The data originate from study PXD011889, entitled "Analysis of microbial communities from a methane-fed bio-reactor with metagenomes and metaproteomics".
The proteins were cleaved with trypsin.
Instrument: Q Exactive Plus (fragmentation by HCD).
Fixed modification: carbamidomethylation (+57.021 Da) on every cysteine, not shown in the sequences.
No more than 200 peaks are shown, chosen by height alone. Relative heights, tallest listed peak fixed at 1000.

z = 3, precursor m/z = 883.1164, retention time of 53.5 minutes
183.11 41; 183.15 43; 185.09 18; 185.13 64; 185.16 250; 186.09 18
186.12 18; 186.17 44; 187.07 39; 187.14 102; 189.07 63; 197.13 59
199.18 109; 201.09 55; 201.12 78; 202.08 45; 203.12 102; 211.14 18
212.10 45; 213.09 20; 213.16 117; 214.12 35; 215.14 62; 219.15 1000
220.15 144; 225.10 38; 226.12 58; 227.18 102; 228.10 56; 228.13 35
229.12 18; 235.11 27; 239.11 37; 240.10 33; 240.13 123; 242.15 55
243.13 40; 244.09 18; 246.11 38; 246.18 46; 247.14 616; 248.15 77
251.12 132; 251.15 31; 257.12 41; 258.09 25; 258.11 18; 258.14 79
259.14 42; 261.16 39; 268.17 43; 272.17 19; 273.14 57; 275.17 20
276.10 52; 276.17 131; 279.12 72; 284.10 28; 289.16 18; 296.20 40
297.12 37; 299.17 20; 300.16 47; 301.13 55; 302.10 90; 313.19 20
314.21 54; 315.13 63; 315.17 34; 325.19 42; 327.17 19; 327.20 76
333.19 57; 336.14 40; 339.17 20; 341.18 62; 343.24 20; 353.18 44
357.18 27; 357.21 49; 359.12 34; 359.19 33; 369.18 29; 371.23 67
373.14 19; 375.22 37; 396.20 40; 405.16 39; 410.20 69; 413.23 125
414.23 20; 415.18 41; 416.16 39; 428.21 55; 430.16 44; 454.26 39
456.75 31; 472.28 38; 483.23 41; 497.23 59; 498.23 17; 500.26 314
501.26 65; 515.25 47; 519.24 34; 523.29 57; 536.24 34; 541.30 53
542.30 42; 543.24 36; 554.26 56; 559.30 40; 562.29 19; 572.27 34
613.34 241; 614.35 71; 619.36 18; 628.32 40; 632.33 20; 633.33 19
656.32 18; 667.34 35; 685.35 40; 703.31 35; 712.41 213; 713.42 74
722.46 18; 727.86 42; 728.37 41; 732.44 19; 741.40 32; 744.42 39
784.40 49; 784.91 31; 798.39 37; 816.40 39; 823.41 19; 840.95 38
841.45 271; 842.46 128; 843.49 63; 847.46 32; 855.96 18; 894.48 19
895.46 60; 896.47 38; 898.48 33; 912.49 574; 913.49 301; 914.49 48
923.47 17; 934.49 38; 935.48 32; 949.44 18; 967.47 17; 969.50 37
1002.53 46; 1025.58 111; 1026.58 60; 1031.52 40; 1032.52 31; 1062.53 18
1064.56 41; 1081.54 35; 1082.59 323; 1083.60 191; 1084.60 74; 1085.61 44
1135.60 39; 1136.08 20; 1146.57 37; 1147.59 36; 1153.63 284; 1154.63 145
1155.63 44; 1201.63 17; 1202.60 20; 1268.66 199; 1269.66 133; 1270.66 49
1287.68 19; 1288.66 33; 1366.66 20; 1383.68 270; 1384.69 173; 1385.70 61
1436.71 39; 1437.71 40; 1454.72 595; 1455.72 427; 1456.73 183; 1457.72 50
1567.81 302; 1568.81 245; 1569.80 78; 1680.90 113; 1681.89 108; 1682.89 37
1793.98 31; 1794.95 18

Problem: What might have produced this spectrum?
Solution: VFMGSSTGSLLIADDAGIAEVLSHTR, 0.99

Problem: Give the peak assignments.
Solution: 276.17 is y2 | 413.23 is y3 | 500.26 is y4 | 613.34 is y5 | 712.41 is y6 | 841.45 is y7 | 912.49 is y8 | 456.75 is y8 2+ | 1025.58 is y9 | 1082.59 is y10 | 1153.63 is y11 | 1268.66 is y12 | 1383.68 is y13 | 1454.72 is y14 | 727.86 is y14 2+ | 1567.81 is y15 | 784.40 is y15 2+ | 1680.90 is y16 | 840.95 is y16 2+ | 1793.98 is y17 | 247.14 is b2 | 259.14 is y2-NH3 | 396.20 is y3-NH3 | 483.23 is y4-NH3 | 894.48 is y8-H2O | 895.46 is y8-NH3 | 1366.66 is y13-NH3 | 1436.71 is y14-H2O | 1437.71 is y14-NH3 | 949.44 is b10-H2O | 1062.53 is b11-H2O | 219.15 is a2 | 183.11 is internal SL-H2O | 185.13 is internal IA | 185.16 is internal VL-CO | 187.07 is internal AD | 189.07 is internal MG | 199.18 is internal LL-CO | 201.09 is internal AE | 201.12 is internal SL | 213.16 is internal VL | 225.10 is internal SH | 227.18 is internal LL | 228.10 is internal STG-H2O | 229.12 is internal EV | 239.11 is internal HT | 240.13 is internal GSL-H2O | 242.15 is internal AGI | 244.09 is internal DAG | 246.11 is internal STG | 251.12 is internal FM-CO | 258.14 is internal GSL | 276.10 is internal MGS | 279.12 is internal FM | 296.20 is internal SLL-H2O | 300.16 is internal IAD | 302.10 is internal ADD | 313.19 is internal AGIA | 314.21 is internal SLL | 336.14 is internal FMG | 357.18 is internal DAGI | 359.12 is internal DDAG | 359.19 is internal TGSL | 371.23 is internal GSLL | 373.14 is internal ADDA | 415.18 is internal IADD | 186.17 is internal VL-CO isotope | 220.15 is a2 isotope | 248.15 is b2 isotope | 414.23 is y3 isotope | 501.26 is y4 isotope | 614.35 is y5 isotope | 713.42 is y6 isotope | 728.37 is y14 2+ isotope | 784.91 is y15 2+ isotope | 842.46 is y7 isotope | 896.47 is y8-NH3 isotope | 913.49 is y8 isotope | 914.49 is y8 2nd isotope | 1026.58 is y9 isotope | 1083.60 is y10 isotope | 1084.60 is y10 2nd isotope | 1085.61 is y10 3rd isotope | 1154.63 is y11 isotope | 1155.63 is y11 2nd isotope | 1269.66 is y12 isotope | 1270.66 is y12 2nd isotope | 1384.69 is y13 isotope | 1385.70 is y13 2nd isotope | 1455.72 is y14 isotope | 1456.73 is y14 2nd isotope | 1457.72 is y14 3rd isotope | 1568.81 is y15 isotope

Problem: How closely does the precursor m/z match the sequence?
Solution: theoretical_mz=883.1180; error=-1.9 ppm.

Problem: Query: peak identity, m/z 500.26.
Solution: The ion y4 gives the peak at m/z 500.26; it corresponds to the last 4 residues (SHTR), charge 1+.

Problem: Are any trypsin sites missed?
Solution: Zero.